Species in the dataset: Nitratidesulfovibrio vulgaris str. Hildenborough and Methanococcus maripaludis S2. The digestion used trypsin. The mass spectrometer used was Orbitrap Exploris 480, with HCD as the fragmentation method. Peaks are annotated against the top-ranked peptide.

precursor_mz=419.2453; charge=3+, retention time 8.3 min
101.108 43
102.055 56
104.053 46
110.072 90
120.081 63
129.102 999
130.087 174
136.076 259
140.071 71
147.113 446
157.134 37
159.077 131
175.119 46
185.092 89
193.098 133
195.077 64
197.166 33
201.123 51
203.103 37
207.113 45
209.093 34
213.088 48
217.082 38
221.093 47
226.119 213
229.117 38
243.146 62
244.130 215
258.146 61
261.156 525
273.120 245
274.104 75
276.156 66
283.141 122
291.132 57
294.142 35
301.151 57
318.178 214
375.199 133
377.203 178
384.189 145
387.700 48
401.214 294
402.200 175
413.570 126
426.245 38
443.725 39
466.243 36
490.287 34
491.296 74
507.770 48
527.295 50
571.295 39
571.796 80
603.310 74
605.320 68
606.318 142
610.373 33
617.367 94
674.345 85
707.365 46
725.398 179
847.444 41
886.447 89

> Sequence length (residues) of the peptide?
11 residues.

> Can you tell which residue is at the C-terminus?
K, lysine.

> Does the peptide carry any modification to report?
No modification to report.

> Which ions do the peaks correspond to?
m/z 101.11: a1+
m/z 110.07: immonium H
m/z 120.08: immonium F
m/z 129.10: y1-H2O+
m/z 130.09: y1-NH3+
m/z 147.11: y1+
m/z 201.12: y2-NH3+
m/z 413.57: precursor-NH3+++
m/z 426.25: y4+
m/z 443.73: y8++
m/z 507.77: y9++
m/z 527.30: y5+
m/z 886.45: y8+

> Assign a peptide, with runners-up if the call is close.
KIKPDFTHAAK, 99%

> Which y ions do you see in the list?
y1, y4, y5, y8 and y9.

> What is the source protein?
tRNA-t(6)A37 methylthiotransferase (MMP0412, Q6M059, Methanococcus maripaludis), residues 320 to 330.

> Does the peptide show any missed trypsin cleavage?
Missed after K1; count 1.

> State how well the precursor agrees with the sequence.
The calculated m/z comes out at 419.2434, for an error of +4.5 ppm.